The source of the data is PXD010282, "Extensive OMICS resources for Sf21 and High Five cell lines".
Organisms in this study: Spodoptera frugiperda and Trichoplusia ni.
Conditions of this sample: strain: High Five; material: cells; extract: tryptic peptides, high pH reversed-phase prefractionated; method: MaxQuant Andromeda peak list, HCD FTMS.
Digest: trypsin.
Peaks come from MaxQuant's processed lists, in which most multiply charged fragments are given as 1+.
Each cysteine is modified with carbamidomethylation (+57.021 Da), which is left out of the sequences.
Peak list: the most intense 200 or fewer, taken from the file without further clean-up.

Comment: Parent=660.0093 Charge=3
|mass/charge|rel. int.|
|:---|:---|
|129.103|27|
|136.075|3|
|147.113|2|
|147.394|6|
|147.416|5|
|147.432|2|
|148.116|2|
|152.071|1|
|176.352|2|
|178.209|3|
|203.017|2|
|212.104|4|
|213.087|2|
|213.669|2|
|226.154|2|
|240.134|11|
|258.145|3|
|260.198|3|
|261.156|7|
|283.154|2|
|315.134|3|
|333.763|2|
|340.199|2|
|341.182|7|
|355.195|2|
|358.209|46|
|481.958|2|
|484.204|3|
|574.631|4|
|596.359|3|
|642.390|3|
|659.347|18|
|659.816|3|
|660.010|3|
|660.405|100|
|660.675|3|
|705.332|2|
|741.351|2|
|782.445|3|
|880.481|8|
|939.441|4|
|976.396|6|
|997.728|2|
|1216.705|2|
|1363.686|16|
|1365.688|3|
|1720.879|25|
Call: KEPEEQPKETPDIVPNK
Match confidence: 90%
Elemental formula: C86H140N22O31
Precursor error: +0.3 ppm
Cleavages seen: 6 of 16
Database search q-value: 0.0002
Protein match: Pseudouridylate synthase 1 homolog (LOC113501703, A0A7E5WEX5)
Position in protein: 42-58
Organism: Trichoplusia ni
Observed mass: 1977.006 Da
Peak assignments: 358.209: y3, 129.103: y1-H2O, 1720.879: y15, 240.134: b2-H2O, 261.156: y2, 341.182: y3-NH3, 212.104: internal-PN, 782.445: y7, 258.145: b2, 484.204: internal-PEEQ, 660.010: parent^3, 147.113: y1, 355.195: b3, 340.199: y3-H2O, 226.154: internal-PK, 213.087: internal-PD